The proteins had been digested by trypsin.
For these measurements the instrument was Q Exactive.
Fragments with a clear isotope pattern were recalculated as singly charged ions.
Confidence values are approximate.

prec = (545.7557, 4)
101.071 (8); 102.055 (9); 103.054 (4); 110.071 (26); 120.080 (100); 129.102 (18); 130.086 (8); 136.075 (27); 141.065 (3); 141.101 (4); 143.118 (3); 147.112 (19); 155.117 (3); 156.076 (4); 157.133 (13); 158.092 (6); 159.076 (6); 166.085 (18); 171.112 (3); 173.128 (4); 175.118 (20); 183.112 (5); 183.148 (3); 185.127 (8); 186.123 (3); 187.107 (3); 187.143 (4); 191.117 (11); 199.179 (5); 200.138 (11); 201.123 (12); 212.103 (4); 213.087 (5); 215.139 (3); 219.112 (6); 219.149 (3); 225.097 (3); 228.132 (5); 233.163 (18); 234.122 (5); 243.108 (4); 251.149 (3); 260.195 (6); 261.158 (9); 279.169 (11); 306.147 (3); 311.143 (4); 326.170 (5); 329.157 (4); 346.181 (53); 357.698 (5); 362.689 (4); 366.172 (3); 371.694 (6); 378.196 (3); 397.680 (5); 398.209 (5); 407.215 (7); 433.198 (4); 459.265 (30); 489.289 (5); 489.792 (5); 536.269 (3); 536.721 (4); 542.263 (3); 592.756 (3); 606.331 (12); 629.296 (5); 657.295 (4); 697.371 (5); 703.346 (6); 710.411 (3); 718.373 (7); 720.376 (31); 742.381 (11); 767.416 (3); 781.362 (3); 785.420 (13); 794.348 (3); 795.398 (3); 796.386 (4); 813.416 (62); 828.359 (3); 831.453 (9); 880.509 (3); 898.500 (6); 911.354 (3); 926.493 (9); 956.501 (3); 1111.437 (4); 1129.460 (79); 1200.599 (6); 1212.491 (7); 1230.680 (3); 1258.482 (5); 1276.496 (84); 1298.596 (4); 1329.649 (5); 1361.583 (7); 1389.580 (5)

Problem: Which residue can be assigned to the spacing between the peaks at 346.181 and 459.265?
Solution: The residue mass of leucine or isoleucine (L/I) is 113.084, which matches the gap of 113.084.

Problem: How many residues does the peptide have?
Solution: It contains 19 residues.

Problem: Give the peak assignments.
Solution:
175.118 → y1
346.181 → y3
459.265 → y4
606.331 → y5
720.376 → y6
219.112 → b2
243.108 → b4^2
657.295 → b6
794.348 → b7
397.680 → b7^2
536.721 → b9^2
1129.460 → b10
1276.496 → b11
1389.580 → b12
158.092 → y1-NH3
703.346 → y6-NH3
1111.437 → b10-H2O
1212.491 → b11-CH4SO
1258.482 → b11-H2O
191.117 → a2
629.296 → a6
1361.583 → a12
143.118 → internal-LG-CO
157.133 → internal-IA-CO
171.112 → internal-LG
185.127 → internal-IA
233.163 → internal-FL-CO
261.158 → internal-FL
102.055 → Imm-E
110.071 → Imm-H
120.080 → Imm-F
136.075 → Imm-Y

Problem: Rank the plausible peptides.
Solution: AFEHTAHYDGM[Oxidation]IANFLGNR, probability 99%